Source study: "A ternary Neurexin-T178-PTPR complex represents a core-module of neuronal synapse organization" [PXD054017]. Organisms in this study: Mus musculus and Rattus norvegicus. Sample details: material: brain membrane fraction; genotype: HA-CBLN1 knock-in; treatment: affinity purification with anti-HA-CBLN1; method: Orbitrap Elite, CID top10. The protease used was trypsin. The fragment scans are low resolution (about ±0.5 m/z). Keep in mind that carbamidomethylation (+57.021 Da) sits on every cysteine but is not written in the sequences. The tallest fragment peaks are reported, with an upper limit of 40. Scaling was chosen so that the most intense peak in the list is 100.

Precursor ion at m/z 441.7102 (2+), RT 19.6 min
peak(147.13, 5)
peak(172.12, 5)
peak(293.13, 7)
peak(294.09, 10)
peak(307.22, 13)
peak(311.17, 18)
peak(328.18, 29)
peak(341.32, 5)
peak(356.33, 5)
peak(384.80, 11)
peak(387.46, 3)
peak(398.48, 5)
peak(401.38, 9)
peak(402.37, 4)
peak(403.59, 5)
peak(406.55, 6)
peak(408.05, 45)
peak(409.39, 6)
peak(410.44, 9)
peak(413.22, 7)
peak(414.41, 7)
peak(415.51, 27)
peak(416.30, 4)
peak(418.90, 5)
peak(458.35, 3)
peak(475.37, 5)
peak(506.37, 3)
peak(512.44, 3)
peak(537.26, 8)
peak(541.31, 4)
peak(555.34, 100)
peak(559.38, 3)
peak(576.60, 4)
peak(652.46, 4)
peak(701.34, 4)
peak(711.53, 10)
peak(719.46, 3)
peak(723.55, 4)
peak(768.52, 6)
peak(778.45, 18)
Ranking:
* NGK[+27.9949]FTCK (confidence 0.90)
Monoisotopic mass: 881.4065 Da; Error: -0.8 ppm; Explained intensity: 62%; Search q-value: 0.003; Order not shown by the fragments: none
Assignments:
147.13	y1
307.22	y2
408.05	y3
555.34	y4
711.53	y5
356.33	y5^2
768.52	y6
384.80	y6^2
172.12	b2
328.18	b3
475.37	b4
537.26	y4-18
311.17	b3-17
458.35	b4-17
559.38	b5-17
719.46	b6-17